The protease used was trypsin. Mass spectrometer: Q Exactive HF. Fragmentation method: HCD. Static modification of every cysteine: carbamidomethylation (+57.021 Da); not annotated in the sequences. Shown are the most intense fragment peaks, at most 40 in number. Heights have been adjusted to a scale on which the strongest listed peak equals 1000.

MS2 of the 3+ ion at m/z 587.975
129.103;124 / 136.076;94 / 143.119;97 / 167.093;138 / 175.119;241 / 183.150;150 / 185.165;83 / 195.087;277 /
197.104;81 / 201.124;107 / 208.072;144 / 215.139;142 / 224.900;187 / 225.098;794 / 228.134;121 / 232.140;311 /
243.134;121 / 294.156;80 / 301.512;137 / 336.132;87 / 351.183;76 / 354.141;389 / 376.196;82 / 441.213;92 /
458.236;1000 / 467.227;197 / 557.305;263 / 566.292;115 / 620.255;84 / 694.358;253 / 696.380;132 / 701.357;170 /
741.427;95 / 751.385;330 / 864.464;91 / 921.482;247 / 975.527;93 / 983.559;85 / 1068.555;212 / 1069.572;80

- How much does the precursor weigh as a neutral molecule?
  It comes to 1760.903 Da, via (m/z − 1.00728) × 3.

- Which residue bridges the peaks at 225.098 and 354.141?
  The two peaks differ by 129.043; this matches glutamate (E), residue mass 129.043.

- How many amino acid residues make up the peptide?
  16 residues.

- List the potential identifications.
  SHELVQFGIGHVPEGR - 99%

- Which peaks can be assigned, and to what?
  167.093 is int. GH-CO; 175.119 is y1; 195.087 is int. GH; 197.104 is a2; 215.139 is int. EL-CO; 225.098 is b2; 228.134 is int. VQ; 232.140 is y2; 243.134 is int. EL; 294.156 is int. GHV; 336.132 is b3-H2O; 354.141 is b3; 376.196 is y7²⁺; 441.213 is y4-NH3; 458.236 is y4; 467.227 is b4; 557.305 is y5; 566.292 is b5; 694.358 is b6; 696.380 is y13-NH3²⁺; 751.385 is y7; 864.464 is y8; 921.482 is y9; 1068.555 is b10

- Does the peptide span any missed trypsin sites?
  None present.

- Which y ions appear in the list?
  y1, y2, y4, y5, y7, y8 and y9.